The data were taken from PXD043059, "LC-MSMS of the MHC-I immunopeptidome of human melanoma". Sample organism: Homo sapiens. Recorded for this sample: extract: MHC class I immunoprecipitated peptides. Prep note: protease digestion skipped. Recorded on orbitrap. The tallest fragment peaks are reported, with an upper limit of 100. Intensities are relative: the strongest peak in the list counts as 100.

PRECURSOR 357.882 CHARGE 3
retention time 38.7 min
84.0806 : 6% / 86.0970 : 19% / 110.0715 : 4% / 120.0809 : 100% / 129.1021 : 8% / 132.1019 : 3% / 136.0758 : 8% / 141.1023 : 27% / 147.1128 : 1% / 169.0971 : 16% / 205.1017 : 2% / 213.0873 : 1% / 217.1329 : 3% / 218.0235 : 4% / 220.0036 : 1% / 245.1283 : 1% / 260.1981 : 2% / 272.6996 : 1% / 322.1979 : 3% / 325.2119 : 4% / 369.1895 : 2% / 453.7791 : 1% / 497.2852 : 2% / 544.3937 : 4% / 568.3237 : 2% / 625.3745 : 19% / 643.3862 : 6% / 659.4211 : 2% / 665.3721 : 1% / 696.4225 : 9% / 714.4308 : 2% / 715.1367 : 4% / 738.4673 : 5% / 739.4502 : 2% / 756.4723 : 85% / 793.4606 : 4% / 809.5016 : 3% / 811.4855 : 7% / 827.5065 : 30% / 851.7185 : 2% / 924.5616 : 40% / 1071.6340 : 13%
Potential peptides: {"FPAPDRKKL": 0.99}
Modifications: none
Formula: C50H82N14O12
Calculated mass: 1070.6237 Da
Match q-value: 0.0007
Source protein: Protein strawberry notch homolog 1 (SBNO1, A3KN83)
Location: 669-677
Ion assignments: 132.1019 = y1, 260.1981 = y2, 544.3937 = y4, 272.6996 = y4^2, 659.4211 = y5, 756.4723 = y6, 827.5065 = y7, 924.5616 = y8, 245.1283 = b2, 738.4673 = y6-H2O, 739.4502 = y6-NH3, 809.5016 = y7-H2O, 453.7791 = y8-H2O^2, 217.1329 = a2, 1071.6340 = prec, 141.1023 = internal PA-CO, 169.0971 = internal PA, 213.0873 = internal PD, 369.1895 = internal PDR, 497.2852 = internal PDRK, 625.3745 = internal PDRKK, 665.3721 = internal PAPDRK, 84.0806 = K-NH3 immonium, 86.0970 = L/I immonium, 120.0809 = F immonium